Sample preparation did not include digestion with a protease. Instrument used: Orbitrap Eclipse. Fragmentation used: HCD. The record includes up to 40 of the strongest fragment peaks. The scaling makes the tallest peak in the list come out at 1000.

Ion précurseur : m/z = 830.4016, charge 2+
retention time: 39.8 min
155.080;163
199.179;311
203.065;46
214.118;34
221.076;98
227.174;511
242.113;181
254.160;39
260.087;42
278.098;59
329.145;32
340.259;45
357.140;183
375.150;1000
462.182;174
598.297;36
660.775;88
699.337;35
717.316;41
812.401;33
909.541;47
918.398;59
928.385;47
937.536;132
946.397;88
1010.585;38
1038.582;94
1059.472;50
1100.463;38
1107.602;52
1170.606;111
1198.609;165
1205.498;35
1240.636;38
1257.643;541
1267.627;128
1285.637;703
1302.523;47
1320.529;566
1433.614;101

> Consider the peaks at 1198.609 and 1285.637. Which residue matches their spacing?
Peak-to-peak difference 87.028; matches serine (S), residue mass 87.032.

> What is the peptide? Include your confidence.
ILIPRQSETC[Carbamidomethyl]SPGSD, high

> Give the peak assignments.
375.150 -> y4; 1285.637 -> b11; 1320.529 -> y12; 227.174 -> b2; 199.179 -> a2; 357.140 -> y4-H2O; 242.113 -> internal SPG; 462.182 -> y5; 1198.609 -> b10; 155.080 -> internal PG; 937.536 -> b8; 1267.627 -> b11-H2O; 1433.614 -> y13; 221.076 -> y2; 1038.582 -> b9; 660.775 -> y12++; 278.098 -> y3; 1302.523 -> y12-H2O; 909.541 -> a8; 203.065 -> y2-H2O; 340.259 -> b3; 260.087 -> y3-H2O; 717.316 -> y13++; 254.160 -> internal PR; 699.337 -> internal PRQSET; 1205.498 -> y11-H2O; 329.145 -> internal SPGS

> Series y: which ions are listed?
y2, y3, y4, y5, y12 and y13.

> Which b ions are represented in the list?
b2, b3, b8, b9, b10 and b11.

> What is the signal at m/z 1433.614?
Peak at m/z 1433.614, assigned y13: the last 13 residues (IPRQSETCSPGSD), charge 1+.